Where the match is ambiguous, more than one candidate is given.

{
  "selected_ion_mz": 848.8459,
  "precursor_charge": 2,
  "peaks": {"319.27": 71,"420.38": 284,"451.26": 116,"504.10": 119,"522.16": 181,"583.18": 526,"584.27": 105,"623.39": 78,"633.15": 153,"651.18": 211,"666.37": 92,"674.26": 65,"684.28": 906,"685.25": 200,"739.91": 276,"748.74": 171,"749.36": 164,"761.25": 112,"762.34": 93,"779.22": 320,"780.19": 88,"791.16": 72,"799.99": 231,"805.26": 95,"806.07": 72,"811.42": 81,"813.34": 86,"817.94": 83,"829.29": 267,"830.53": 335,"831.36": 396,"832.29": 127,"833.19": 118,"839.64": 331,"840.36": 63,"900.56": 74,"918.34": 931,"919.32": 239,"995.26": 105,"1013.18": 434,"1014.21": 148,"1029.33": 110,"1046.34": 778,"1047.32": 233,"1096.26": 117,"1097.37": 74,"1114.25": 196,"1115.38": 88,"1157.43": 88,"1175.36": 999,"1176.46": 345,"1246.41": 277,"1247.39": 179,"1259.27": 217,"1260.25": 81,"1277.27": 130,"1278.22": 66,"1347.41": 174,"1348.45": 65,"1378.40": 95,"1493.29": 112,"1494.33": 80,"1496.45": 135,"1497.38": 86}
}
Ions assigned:
ion	m/z
y3 +DGK	319.27
y5 +YT	583.18
y6 +T	684.28
y8 +AY	918.34
y9 +Q	1046.34
y10 +E	1175.36
y11 +A	1246.41
y12 +T	1347.41
y12++	674.26
y13 +C[+45.9877]	1496.45
y13++	748.74
y14++ +E	813.34
b5	522.16
b6 +E	651.18
b7 +Q	779.22
b9 +AY	1013.18
b10 +T	1114.25
b11 +Y	1277.27
b12 +T	1378.40
b13 +D	1493.29
y7-H2O	829.29
y8-H2O	900.56
y9-NH3	1029.33
y10-H2O	1157.43
b5-H2O	504.10
b6-H2O	633.15
b7-H2O	761.25
b9-H2O	995.26
b10-H2O	1096.26
b11-H2O	1259.27
precursor-H2O++	839.64
y5 isotope	584.27
y6 isotope	685.25
b7 isotope	780.19
y8 isotope	919.32
b9 isotope	1014.21
y9 isotope	1047.32
b10 isotope	1115.38
y10 isotope	1176.46
y11 isotope	1247.39
b11-H2O isotope	1260.25
b11 isotope	1278.22
y12 isotope	1348.45
b13 isotope	1494.33
y13 isotope	1497.38
Match: AEC[+45.9877]TAEQAYTYTDGK (almost certain, 99%)
Modified residues: methylthio (MMTS) blocking on C3 | Matched intensity: 79% | Protein match: Malic enzyme (BEMITA_LOCUS8303, A0A9P0F2S2) | Protein's organism: Bemisia tabaci | Order taken from the database: A8-Y9, G14-K15

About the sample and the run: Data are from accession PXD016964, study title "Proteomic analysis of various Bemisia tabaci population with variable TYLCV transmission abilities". The sample originates from Bemisia tabaci. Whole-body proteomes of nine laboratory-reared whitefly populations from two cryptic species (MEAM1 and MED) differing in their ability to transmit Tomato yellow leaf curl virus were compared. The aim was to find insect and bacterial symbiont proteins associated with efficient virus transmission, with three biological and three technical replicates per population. The sample: material: whole adult insects; medium: cotton seedlings. The proteins were cleaved with trypsin. The instrument was LTQ Orbitrap Velos. Expect fragment mass errors of up to 0.5 m/z.